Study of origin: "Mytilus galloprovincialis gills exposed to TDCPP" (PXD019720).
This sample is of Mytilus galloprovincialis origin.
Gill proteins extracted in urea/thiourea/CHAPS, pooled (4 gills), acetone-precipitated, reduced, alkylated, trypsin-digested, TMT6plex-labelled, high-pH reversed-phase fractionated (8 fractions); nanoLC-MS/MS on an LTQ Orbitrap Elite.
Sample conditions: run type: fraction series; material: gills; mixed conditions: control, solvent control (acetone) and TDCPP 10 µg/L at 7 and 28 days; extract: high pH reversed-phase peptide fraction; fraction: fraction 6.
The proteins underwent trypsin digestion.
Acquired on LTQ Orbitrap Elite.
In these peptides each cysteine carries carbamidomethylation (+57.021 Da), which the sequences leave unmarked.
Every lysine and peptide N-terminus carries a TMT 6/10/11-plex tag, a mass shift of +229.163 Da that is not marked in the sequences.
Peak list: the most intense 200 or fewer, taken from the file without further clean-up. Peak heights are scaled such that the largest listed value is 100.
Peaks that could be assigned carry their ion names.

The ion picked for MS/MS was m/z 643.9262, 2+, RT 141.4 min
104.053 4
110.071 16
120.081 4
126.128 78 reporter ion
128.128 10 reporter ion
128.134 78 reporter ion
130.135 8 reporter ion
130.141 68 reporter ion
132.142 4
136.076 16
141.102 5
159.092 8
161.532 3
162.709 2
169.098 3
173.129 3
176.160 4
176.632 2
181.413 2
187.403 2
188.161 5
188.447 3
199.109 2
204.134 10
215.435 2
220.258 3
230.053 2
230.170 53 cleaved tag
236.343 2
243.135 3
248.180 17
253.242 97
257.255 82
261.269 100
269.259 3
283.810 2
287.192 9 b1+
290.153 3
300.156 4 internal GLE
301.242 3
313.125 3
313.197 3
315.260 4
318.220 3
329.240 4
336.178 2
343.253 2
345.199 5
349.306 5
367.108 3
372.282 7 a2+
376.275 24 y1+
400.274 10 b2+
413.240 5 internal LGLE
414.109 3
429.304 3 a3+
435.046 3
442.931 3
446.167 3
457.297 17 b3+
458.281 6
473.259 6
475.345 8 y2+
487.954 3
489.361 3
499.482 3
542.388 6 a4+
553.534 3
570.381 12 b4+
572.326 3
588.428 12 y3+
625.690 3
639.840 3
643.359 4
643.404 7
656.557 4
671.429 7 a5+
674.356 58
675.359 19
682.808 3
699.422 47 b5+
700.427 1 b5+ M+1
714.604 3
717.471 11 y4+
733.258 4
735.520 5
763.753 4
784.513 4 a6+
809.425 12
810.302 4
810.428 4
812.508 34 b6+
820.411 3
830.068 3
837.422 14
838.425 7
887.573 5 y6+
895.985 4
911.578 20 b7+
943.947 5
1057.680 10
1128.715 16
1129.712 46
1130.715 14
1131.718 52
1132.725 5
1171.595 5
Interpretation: GLGLELVK
How sure: near certain, 99%
Runners-up: none found
Mods: only the fixed ones
Molecular formula: C54[13C]8H109N11[15N]2O15
Calculated monoisotopic mass: 1285.8375 Da
Intensity explained: 40%
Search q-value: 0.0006
From protein: C-factor (MGAL_10B065246, A0A8B6BTT4)
Organism: Mytilus galloprovincialis
Order taken from the database: none